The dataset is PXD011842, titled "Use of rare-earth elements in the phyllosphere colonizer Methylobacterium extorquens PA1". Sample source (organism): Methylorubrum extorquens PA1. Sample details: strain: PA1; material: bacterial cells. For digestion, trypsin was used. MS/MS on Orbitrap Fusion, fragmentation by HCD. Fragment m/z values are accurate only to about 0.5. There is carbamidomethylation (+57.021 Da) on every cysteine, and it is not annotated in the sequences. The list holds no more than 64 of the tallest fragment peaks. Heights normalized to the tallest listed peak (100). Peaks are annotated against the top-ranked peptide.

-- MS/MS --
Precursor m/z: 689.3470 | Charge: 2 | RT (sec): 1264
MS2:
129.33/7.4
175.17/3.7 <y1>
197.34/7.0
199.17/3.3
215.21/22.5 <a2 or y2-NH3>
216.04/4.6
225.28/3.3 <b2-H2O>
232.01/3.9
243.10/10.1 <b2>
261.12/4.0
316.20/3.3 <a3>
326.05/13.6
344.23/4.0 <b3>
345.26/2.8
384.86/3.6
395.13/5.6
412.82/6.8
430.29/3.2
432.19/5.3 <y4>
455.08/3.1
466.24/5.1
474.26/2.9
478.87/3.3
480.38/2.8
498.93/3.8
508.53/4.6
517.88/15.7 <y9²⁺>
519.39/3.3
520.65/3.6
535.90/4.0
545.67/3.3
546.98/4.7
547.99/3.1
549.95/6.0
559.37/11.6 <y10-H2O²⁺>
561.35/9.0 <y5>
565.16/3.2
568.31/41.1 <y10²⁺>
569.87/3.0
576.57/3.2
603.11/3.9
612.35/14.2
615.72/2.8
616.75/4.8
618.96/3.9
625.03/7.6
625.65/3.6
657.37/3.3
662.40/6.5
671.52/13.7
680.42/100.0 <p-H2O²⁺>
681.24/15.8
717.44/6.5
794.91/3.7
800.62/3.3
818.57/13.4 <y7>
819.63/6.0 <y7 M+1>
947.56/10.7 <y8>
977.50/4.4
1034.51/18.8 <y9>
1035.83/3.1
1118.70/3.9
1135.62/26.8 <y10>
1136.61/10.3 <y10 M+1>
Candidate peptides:
  EITSEEKESLGR, 99%
Mods: none
Calculated mass: 1376.6783 Da
Backbone bonds with an ion: 7 of 11
Measured neutral mass: 1376.679 Da
Order taken from the database: E1-I2, E6-K7, S9-G11